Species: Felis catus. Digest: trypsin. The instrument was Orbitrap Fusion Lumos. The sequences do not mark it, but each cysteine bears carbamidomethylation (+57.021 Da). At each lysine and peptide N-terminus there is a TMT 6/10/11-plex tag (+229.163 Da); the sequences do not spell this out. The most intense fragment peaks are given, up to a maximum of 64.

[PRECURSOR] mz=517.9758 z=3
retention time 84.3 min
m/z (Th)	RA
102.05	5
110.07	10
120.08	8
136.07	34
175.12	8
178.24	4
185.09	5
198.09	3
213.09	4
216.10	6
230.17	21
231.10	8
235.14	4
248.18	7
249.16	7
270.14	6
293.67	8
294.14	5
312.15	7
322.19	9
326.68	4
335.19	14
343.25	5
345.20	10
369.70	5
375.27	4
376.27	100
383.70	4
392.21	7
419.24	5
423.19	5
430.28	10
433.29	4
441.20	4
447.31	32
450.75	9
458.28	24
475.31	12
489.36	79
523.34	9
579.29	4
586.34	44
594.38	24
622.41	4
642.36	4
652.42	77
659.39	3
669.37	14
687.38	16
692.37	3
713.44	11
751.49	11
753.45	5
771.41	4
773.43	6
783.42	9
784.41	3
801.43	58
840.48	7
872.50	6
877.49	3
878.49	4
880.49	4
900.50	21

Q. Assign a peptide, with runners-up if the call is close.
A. DIQTNVYIK (0.99)

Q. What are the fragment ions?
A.
mz,ion
136.07,Y immonium
198.09,int(TN-H2O)
216.10,int(TN)
230.17,intact tag
345.20,b1
376.27,y1
430.28,a2
458.28,b2
489.36,y2
586.34,b3
652.42,y3
659.39,a4
669.37,b4-H2O
687.38,b4
751.49,y4
773.43,a5
783.42,b5-H2O
784.41,b5-NH3
801.43,b5
872.50,a6
900.50,b6

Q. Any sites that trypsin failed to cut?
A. No, none.

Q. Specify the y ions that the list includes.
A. y1, y2, y3 and y4.

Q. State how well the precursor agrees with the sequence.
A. The theoretical value, m/z 517.9764, yields a relative error of -1.2 ppm.

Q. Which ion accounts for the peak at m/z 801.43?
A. m/z 801.43 represents b5, namely the first 5 residues (DIQTN), charge 1+.